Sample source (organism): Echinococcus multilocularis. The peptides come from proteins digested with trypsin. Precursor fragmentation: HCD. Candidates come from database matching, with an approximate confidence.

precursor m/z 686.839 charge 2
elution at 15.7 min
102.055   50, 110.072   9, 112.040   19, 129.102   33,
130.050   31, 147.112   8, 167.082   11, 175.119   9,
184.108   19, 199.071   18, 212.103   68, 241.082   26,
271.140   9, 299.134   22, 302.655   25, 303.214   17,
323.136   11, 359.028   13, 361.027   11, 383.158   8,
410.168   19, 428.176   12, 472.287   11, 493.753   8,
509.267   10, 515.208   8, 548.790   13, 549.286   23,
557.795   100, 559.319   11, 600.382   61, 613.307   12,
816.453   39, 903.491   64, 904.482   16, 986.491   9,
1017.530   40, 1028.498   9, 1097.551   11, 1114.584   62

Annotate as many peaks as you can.
147.11 -> y1 +K, 303.21 -> y2 +R, 600.38 -> y5 +PTV, 816.45 -> y7 +ES, 903.49 -> y8 +S, 1017.53 -> y9 +N, 509.27 -> y9^2, 1114.58 -> y10 +P, 557.80 -> y10^2, 130.05 -> b1 +(+42.01)-S, 129.10 -> y1-H2O, 1097.55 -> y10-NH3, 548.79 -> y10-H2O^2, 549.29 -> y10-NH3^2, 613.31 -> y11-H2O^2, 241.08 -> b2-H2O, 102.06 -> a1, 184.11 -> internal PN-CO, 212.10 -> internal PN, 299.13 -> internal PNS, 428.18 -> internal EPNS, 515.21 -> internal PNSES

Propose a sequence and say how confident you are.
(+42.01)-SEPNSESPTVRK
Confidence: very strong, 99%